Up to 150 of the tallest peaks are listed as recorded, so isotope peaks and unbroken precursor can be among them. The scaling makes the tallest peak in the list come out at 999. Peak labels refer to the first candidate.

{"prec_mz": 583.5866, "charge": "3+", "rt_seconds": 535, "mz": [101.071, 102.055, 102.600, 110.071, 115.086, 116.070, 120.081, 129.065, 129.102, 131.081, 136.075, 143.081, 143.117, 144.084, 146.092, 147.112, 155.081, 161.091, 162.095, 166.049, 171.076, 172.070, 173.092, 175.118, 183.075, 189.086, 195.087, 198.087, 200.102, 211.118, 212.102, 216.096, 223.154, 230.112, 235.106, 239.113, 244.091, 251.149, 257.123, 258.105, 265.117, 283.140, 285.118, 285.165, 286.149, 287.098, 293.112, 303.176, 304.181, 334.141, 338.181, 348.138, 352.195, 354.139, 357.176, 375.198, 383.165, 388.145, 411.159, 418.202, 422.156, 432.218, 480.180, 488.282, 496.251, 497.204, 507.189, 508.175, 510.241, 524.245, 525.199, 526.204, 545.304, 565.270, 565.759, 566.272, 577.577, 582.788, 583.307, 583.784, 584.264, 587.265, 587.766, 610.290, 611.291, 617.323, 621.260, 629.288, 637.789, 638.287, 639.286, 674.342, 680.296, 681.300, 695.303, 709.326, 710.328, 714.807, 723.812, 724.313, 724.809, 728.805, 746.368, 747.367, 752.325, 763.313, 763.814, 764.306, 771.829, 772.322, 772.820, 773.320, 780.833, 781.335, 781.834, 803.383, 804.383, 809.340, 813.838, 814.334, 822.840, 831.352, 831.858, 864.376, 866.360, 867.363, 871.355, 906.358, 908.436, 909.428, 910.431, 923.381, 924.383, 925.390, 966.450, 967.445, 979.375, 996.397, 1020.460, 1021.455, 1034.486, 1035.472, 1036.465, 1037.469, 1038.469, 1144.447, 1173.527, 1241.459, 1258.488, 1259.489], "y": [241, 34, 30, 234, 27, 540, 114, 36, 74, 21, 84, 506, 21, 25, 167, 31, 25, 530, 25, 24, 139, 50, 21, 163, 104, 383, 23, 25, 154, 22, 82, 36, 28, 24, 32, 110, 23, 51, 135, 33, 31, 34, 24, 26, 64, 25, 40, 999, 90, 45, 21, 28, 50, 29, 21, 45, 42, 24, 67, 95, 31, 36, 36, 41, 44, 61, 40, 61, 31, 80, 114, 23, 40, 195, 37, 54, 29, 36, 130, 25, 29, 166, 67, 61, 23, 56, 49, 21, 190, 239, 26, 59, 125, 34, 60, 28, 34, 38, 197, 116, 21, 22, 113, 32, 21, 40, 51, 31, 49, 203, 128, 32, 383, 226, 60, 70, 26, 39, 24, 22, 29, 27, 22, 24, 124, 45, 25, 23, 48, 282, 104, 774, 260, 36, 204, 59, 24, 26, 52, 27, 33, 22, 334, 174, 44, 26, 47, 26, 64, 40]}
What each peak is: 175.118 y1, 303.176 y2, 418.202 y3, 565.270 y4, 283.140 y4^2+, 680.296 y5, 809.340 y6, 866.360 y7, 923.381 y8, 1036.465 y9, 1173.527 y10, 587.265 y10^2+, 637.789 y11^2+, 695.303 y12^2+, 723.812 y13^2+, 780.833 y14^2+, 831.352 y15^2+, 189.086 b2, 285.165 y2-H2O, 286.149 y2-NH3, 906.358 y8-NH3, 714.807 y13-H2O^2+, 771.829 y14-H2O^2+, 772.322 y14-NH3^2+, 822.840 y15-NH3^2+, 171.076 b2-H2O, 285.118 b3-H2O, 348.138 b7-H2O^2+, 161.091 a2, 577.577 precursor-H2O^3+, 172.070 int. NG, 198.087 int. TN-H2O, 211.118 int. TH-CO, 216.096 int. TN, 223.154 int. HL-CO, 239.113 int. TH, 244.091 int. DQ, 251.149 int. HL, 287.098 int. NGD, 352.195 int. THL, 354.139 int. DTH, 357.176 int. LGGE, 388.145 int. TNGD, 411.159 int. GDTH, 101.071 imm. Q, 102.055 imm. E, 110.071 imm. H, 120.081 imm. F, 162.095 a2 13C, 304.181 y2 13C, 566.272 y4 13C, 587.766 y10^2+ 13C, 638.287 y11^2+ 13C, 681.300 y5 13C, 724.313 y13^2+ 13C, 724.809 y13^2+ 13C2, 772.820 y14-NH3^2+ 13C, 773.320 y14-NH3^2+ 13C2, 781.335 y14^2+ 13C, 781.834 y14^2+ 13C2, 831.858 y15^2+ 13C, 867.363 y7 13C, 924.383 y8 13C, 925.390 y8 13C2, 1037.469 y9 13C, 1038.469 y9 13C2
Leading candidate: STNGDTHLGGEDFDQR
Match probability: 99%
Lower-ranked matches: none close
Modified residues: none
Elemental formula: C70H105N23O30
Mass error: -1.0 ppm
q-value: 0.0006
From protein: Luminal-binding protein 2 (bip2, Q8T869)
Position in protein: 249-264
Measured neutral mass: 1747.738 Da
Stretches of unproven order: none

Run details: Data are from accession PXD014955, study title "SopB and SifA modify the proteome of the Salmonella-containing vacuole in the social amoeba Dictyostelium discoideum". Organisms in this study: Dictyostelium discoideum and Salmonella enterica subsp. enterica serovar Typhimurium str. 14028S. Vacuole-enriched fractions run on NuPAGE 4-12% gel, each lane cut into 10 slices, reduced, alkylated, in-gel trypsin digestion, C18 desalting; nano-LC (EASY-nLC 1000, 15 cm C18, 30 min gradient) on Q Exactive Plus, DDA top-10 HCD. Proteins were proteolysed with trypsin. Frag. method: HCD.